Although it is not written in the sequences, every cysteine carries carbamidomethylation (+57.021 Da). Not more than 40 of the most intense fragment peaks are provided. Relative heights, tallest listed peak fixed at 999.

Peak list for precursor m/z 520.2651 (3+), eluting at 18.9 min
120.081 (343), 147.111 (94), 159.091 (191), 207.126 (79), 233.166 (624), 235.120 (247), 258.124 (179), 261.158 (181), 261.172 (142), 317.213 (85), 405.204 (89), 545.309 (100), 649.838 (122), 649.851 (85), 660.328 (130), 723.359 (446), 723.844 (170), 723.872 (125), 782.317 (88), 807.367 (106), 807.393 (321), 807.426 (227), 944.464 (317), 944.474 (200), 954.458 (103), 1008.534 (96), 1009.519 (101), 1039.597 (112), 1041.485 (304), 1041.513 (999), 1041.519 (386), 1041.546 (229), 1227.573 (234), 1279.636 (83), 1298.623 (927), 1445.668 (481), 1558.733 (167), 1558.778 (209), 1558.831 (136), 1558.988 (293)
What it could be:
* IFAWPHFDNNGIK (prob. 0.99)
Mods: none | Chemical formula: C75H103N19O18 | Calculated mass: 1557.7728 Da | Precursor mass error: +0.4 ppm | Explained intensity: 61% | Backbone bonds with an ion: 10 of 12 | Source protein: Hemocyanin (C7M84_018729, A0A3R7PEN2) | Residues: 497-509 | Protein's organism: Penaeus vannamei | Precursor neutral mass: 1557.773 Da
Assigned peaks: 1041.513: y9, 1298.623: y11, 233.166: a2, 1445.668: y12, 723.359: y12²⁺, 120.081: imm(F), 807.393: y7, 944.464: y8, 1227.573: y10, 1558.778: parent, 159.091: imm(W), 261.158: b2, 258.124: int. AW, 660.328: y6, 545.309: y5, 147.111: y1, 317.213: y3

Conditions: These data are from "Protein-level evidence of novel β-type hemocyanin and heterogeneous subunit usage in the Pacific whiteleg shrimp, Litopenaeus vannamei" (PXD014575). The analysed material came from Penaeus vannamei. Conditions of this sample: material: hemolymph. The digestion used trypsin. The spectra were recorded on TripleTOF 5600.